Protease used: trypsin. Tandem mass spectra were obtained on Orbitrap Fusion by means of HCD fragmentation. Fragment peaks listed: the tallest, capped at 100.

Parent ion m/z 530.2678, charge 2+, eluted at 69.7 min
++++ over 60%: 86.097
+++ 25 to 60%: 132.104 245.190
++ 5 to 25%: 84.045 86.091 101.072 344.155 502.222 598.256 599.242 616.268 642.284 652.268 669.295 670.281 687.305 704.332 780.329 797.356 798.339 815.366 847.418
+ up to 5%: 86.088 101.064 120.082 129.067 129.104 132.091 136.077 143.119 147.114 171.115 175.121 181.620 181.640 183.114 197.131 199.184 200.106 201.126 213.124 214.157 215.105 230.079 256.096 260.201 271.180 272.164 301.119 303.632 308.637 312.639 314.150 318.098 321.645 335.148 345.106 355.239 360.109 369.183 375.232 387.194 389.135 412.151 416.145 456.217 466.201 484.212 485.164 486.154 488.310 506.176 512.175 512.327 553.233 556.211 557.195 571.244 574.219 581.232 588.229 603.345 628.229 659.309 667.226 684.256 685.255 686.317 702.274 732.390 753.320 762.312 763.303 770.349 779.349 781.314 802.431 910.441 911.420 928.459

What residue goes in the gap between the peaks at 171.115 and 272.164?
Taking the difference yields 101.049, in agreement with threonine (T), residue mass 101.048.

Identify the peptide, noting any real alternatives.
{"LGTDDNAQLL": 0.99}

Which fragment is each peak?
immonium L/I 86.097
y1 132.104
y2 245.190
b8-NH3 798.339
immonium Q-NH3 84.045
b6 616.268
b8 815.366
b6-NH3 599.242
b8-H2O 797.356
b7 687.305
b7-NH3 670.281
immonium Q 101.072
b7-H2O 669.295
b5 502.222
b6-H2O 598.256
b4 387.194
b5-H2O 484.212
int AQ 200.106
b4-H2O 369.183
b2 171.115
b9-NH3 911.420
int DNA 301.119
y3-H2O 355.239
int NAQ 314.150
b9 928.459
int GTDD 389.135
b9-H2O 910.441
int DN 230.079
a2 143.119
b3 272.164
int DDNA 416.145
a7 659.309

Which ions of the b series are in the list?
b2, b3, b4, b5, b6, b7, b8 and b9.

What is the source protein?
Rhodanese-like domain-containing protein 4, chloroplastic (STR4, Q9M158), residues 142 to 151 (other genes whose proteins hold it: 4).

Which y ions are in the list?
y1 and y2.

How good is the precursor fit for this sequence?
The theoretical value, m/z 530.2695, yields a relative error of -3.2 ppm.